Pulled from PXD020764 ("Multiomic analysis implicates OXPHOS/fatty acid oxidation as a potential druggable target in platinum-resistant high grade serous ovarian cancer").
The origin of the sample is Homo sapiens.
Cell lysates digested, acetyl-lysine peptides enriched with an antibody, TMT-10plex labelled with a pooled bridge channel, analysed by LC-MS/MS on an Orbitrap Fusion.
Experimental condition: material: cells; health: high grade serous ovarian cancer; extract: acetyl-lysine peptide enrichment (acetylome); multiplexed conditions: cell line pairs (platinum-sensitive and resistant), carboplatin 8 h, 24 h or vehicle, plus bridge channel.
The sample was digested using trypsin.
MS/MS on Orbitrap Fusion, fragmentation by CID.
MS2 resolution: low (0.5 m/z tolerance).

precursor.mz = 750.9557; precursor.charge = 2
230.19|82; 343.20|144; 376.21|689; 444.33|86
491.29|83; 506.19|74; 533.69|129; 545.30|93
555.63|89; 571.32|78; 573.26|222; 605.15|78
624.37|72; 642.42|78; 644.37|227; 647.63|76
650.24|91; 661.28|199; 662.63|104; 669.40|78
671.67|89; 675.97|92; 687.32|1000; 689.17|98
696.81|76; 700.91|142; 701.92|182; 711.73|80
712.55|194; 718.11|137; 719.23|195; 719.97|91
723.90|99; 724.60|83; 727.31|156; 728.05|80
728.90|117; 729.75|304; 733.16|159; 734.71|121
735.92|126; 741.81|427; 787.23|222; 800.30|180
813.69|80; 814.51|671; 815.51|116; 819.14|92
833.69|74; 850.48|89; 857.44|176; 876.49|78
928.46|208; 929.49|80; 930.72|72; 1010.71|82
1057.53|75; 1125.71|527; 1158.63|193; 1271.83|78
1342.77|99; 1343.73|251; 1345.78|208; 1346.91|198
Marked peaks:
376.21  y1
491.29  y2
687.32  y4
857.44  y5
928.46  y6
1057.53  y7
1158.63  y8
343.20  b1
444.33  b2
573.26  b3
644.37  b4
814.51  b5
1125.71  b8
669.40  y4-H2O
545.30  a3
741.81  prec-H2O²⁺
815.51  b5+i
929.49  y6+i
Top hit: [TMT6plex]-LTEAK[Acetyl]PVDK[TMT6plex]
Match probability: 0.99
Also possible: none in contention
Chemical formula: C62[13C]8H119N13[15N]2O20
Share of listed intensity explained: 48%
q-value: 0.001
Organism: Homo sapiens
Observed mass: 1499.897 Da